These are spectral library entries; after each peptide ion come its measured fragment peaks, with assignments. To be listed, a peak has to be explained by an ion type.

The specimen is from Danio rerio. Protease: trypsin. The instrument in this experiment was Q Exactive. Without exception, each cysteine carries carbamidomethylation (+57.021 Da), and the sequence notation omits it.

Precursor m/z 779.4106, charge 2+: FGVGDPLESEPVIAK
(120.081, 80.7%) "Imm-F"
(129.102, 51.5%) "y1-H2O"
(130.086, 12.7%) "y1-NH3"
(147.112, 31.6%) "y1"
(177.102, 17.8%) "a2"
(200.139, 11.6%) "y2-H2O"
(201.123, 16.4%) "y2-NH3"
(205.097, 77.8%) "b2"
(218.149, 34.6%) "y2"
(272.123, 31.0%) "internal VGD"
(304.165, 19.4%) "b3"
(310.211, 15.6%) "internal PVI"
(326.171, 6.8%) "internal DPL"
(329.145, 32.7%) "internal GVGD"
(331.233, 31.8%) "y3"
(340.187, 28.3%) "internal PLE"
(381.248, 11.1%) "internal PVIA"
(448.219, 13.2%) "a5"
(458.201, 7.1%) "b5-H2O"
(476.212, 38.7%) "b5"
(527.354, 96.8%) "y5"
(541.807, 20.8%) "y10²⁺"
(556.259, 30.6%) "internal PLESE"
(656.398, 7.1%) "y6"
(686.355, 8.0%) "b7"
(743.429, 39.9%) "y7"
(854.455, 6.8%) "y8-H2O"
(872.471, 39.8%) "y8"
(985.556, 19.0%) "y9"
(1082.606, 100.0%) "y10"
(1197.631, 8.5%) "y11"
(1254.659, 23.1%) "y12"
Certainty: 99%

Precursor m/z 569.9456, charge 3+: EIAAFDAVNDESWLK
(120.081, 100.0%) "Imm-F"
(129.102, 16.7%) "y1-H2O"
(130.086, 16.1%) "y1-NH3"
(147.112, 26.6%) "y1"
(159.091, 46.5%) "Imm-W"
(215.138, 52.3%) "a2"
(225.123, 12.3%) "b2-H2O"
(243.133, 81.8%) "b2"
(260.197, 25.4%) "y2"
(286.139, 6.0%) "internal DAV"
(296.160, 43.8%) "b3-H2O"
(314.171, 13.8%) "b3"
(329.145, 10.5%) "internal VND"
(332.108, 5.5%) "internal DES"
(334.139, 38.9%) "internal AFD"
(359.118, 9.8%) "internal NDE"
(367.196, 29.5%) "b4-H2O"
(385.208, 14.1%) "b4"
(387.200, 7.5%) "internal SWL"
(446.148, 10.9%) "internal NDES"
(446.276, 14.6%) "y3"
(458.189, 6.4%) "internal VNDE"
(514.262, 5.5%) "b5-H2O"
(533.309, 24.3%) "y4"
(629.293, 8.0%) "b6-H2O"
(644.342, 8.6%) "y5-H2O"
(647.302, 7.7%) "b6"
(662.353, 18.0%) "y5"
(718.340, 5.9%) "b7"
(777.378, 19.3%) "y6"
(874.394, 13.3%) "y7-NH3"
(891.419, 46.5%) "y7"
(990.479, 9.2%) "y8"
Certainty: 99%

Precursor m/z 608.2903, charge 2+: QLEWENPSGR
(84.045, 29.3%) "Imm-E-H2O"
(86.097, 100.0%) "Imm-L/I"
(87.056, 6.2%) "Imm-N"
(101.071, 23.9%) "a1"
(102.055, 25.2%) "Imm-E"
(159.091, 42.8%) "Imm-W"
(175.120, 18.1%) "y1"
(214.155, 28.6%) "a2"
(224.139, 18.2%) "b2-H2O"
(225.123, 10.3%) "b2-NH3"
(232.139, 4.7%) "y2"
(242.150, 13.6%) "b2"
(319.172, 4.2%) "y3"
(353.181, 9.4%) "b3-H2O"
(354.162, 6.0%) "b3-NH3"
(371.193, 6.0%) "b3"
(399.200, 5.6%) "y4-NH3"
(416.224, 32.8%) "y4"
(512.251, 4.2%) "y5-H2O"
(513.245, 5.3%) "y5-NH3"
(530.267, 29.4%) "y5"
(540.250, 4.1%) "b4-NH3"
(599.287, 10.1%) "precursor-H2O²⁺"
(599.787, 11.6%) "precursor-H2O²⁺ isotope"
(641.302, 4.3%) "y6-H2O"
(659.307, 21.5%) "y6"
(845.390, 24.7%) "y7"
(956.424, 4.3%) "y8-H2O"
(974.431, 24.9%) "y8"
Certainty: 99%

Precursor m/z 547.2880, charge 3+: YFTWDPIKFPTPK
(120.081, 88.5%) "Imm-F"
(129.102, 22.5%) "y1-H2O"
(130.086, 6.4%) "y1-NH3"
(136.075, 100.0%) "Imm-Y"
(147.112, 12.0%) "y1"
(159.091, 20.2%) "Imm-W"
(226.155, 5.2%) "y2-H2O"
(244.165, 26.8%) "y2"
(283.143, 31.2%) "a2"
(311.137, 7.3%) "b2"
(339.239, 7.1%) "internal PIK"
(403.160, 5.4%) "internal TWD"
(424.255, 8.4%) "y4-H2O"
(442.266, 6.7%) "y4"
(486.309, 4.1%) "internal PIKF"
(589.332, 9.2%) "y5"
(717.427, 8.6%) "y6"
(927.564, 11.0%) "y8"
(1042.590, 5.2%) "y9"
Certainty: 99%

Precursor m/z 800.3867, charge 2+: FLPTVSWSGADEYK
(120.081, 100.0%) "Imm-F"
(129.102, 20.6%) "y1-H2O"
(130.086, 9.5%) "y1-NH3"
(136.075, 39.4%) "Imm-Y"
(147.112, 14.6%) "y1"
(159.091, 17.5%) "Imm-W"
(169.097, 2.5%) "internal VS-H2O"
(171.112, 55.1%) "internal PT-CO"
(173.128, 15.1%) "internal TV-CO"
(181.097, 83.3%) "internal PT-H2O"
(183.113, 3.3%) "internal TV-H2O"
(187.107, 7.8%) "internal VS"
(199.107, 75.8%) "internal PT"
(201.123, 14.1%) "internal TV"
(216.098, 2.6%) "internal SGA"
(233.164, 97.9%) "a2"
(244.093, 9.3%) "internal GAD"
(245.076, 6.7%) "internal DE"
(261.159, 22.1%) "b2"
(270.144, 11.1%) "internal TVS-H2O"
(274.118, 7.7%) "internal SW"
(280.164, 48.2%) "internal PTV-H2O"
(288.154, 3.0%) "internal TVS"
(292.165, 2.6%) "y2-H2O"
(298.176, 19.2%) "internal PTV"
(310.175, 35.8%) "y2"
(331.123, 6.7%) "internal SGAD"
(373.134, 3.2%) "internal GADE"
(385.207, 13.0%) "internal PTVS"
(421.208, 14.5%) "y3-H2O"
(439.218, 17.1%) "y3"
(554.242, 20.2%) "y4"
(625.281, 8.4%) "y5"
(658.316, 2.5%) "internal PTVSWS"
(670.306, 6.4%) "y12²⁺"
(682.301, 28.5%) "y6"
(751.324, 7.3%) "y7-H2O"
(769.333, 60.8%) "y7"
(937.405, 3.0%) "y8-H2O"
(955.408, 34.7%) "y8"
(1024.437, 2.8%) "y9-H2O"
(1025.442, 3.1%) "y9-H2O isotope"
(1042.445, 90.8%) "y9"
(1141.512, 47.0%) "y10"
(1242.562, 24.8%) "y11"
(1339.617, 33.7%) "y12"
Certainty: 99%